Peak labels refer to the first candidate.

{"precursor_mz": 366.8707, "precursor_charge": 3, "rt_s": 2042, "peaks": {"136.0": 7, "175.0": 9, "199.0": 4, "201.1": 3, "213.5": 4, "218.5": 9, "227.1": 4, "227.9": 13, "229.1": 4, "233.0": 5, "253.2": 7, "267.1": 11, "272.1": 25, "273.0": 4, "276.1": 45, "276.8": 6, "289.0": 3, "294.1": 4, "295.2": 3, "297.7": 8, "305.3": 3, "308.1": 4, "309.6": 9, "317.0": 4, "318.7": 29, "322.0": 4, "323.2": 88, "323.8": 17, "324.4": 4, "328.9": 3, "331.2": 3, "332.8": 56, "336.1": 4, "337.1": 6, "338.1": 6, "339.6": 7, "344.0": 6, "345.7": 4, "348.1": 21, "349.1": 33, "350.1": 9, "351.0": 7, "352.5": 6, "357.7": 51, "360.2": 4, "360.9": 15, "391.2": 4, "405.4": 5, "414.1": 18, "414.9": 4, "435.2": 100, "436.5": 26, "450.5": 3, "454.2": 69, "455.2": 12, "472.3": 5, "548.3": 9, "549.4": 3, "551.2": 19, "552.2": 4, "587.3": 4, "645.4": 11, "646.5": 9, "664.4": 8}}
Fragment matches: 136.0: imm(Y), 175.0: y1, 227.9: b4++, 267.1: b5-H2O++, 272.1: y2, 276.1: b5++, 308.1: b3-NH3, 323.2: y5++, 332.8: b6++, 360.9: p-H2O+++, 414.1: b7++, 435.2: y3, 436.5: y7++, 454.2: b4, 455.2: b4 iso1, 548.3: y4, 549.4: y4 iso1, 551.2: b5, 552.2: b5 iso1, 645.4: y5, 664.4: b6
Sequence: RAPEPLYPR
Estimated probability: 99%
Modified residues: none
Elemental formula: C50H79N15O13
Error: -7.2 ppm
Share of listed intensity explained: 62%
Bonds covered: 6 of 8
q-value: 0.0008
From protein: DnaJ homolog subfamily B member 5 (DNAJB5, O75953)
Organism: Homo sapiens
Residues whose order the peaks leave open: R1-A2, P3-E4

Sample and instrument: Sampled organism(s): Homo sapiens. Peptides were generated by digestion with trypsin. Fragmentation was carried out by CID, with LTQ Orbitrap Velos as the instrument. Fragment masses are of low resolution, good to about 0.5 m/z.